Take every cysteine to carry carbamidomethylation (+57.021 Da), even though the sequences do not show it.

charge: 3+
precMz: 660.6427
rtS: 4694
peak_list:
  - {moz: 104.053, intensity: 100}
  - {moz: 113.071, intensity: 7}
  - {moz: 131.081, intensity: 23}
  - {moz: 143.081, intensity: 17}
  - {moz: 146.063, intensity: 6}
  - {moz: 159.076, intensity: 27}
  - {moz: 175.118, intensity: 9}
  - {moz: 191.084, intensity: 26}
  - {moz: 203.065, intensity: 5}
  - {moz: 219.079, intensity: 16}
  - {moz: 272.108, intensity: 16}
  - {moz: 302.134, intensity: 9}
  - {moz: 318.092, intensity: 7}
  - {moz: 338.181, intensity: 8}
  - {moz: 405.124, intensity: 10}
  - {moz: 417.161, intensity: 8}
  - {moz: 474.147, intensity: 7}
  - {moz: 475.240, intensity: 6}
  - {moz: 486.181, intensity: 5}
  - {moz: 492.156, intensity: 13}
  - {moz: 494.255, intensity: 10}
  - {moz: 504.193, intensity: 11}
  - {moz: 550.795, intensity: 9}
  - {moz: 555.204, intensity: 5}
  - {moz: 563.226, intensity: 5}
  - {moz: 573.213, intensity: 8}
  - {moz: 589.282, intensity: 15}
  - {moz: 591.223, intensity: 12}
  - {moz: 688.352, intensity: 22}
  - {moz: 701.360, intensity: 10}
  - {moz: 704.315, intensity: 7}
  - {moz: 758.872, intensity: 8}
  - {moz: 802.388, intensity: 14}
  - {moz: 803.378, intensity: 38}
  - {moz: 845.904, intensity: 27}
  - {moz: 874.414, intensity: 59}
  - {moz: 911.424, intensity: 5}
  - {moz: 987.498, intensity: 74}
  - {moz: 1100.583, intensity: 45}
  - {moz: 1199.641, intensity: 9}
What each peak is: 175.118 y_1 +R; 338.181 y_2 +Y; 475.240 y_3 +H; 589.282 y_4 +N; 688.352 y_5 +V; 803.378 y_6 +D; 874.414 y_7 +A; 987.498 y_8 +L; 494.255 y_8^2; 1100.583 y_9 +I; 550.795 y_9^2; 1199.641 y_10 +V; 701.360 y_12^2 +SD; 758.872 y_13^2 +D; 802.388 y_14^2 +S; 845.904 y_15^2 +S; 911.424 y_16^2 +M; 159.076 b_2 +AS; 272.108 b_3-H2O; 131.081 a_2; 191.084 int. SM-CO; 203.065 int. SD; 219.079 int. SM; 302.134 int. SDV; 318.092 int. DSD; 405.124 int. SDSD; 417.161 int. DSDV; 104.053 imm M
What it could be:
1. ASMSSDSDVILADVNHYR	0.99
Elemental formula: C82H130N24O31S
Mass error: +0.4 ppm
Intensity explained: 86%
Backbone bonds with an ion: 15 of 17
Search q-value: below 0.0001
Source protein: Light-independent protochlorophyllide reductase subunit B (chlB, P26238)
Species: Marchantia polymorpha

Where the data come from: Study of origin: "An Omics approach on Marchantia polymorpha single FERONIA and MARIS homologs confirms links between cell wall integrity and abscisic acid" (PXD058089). Biological source: Marchantia polymorpha. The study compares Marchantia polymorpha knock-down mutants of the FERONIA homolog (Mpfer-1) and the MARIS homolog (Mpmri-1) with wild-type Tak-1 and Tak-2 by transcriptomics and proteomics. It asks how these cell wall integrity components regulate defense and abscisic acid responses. Recorded for this sample: run type: fraction series; material: thallus with rhizoids; pooled conditions: Tak-1, Tak-2, Mpfer-1, Mpmri-1; extract: strong cation exchange fractionation; fraction: SCX fraction 8. The proteins underwent trypsin digestion. Note that the data were acquired on Q Exactive Plus with HCD fragmentation.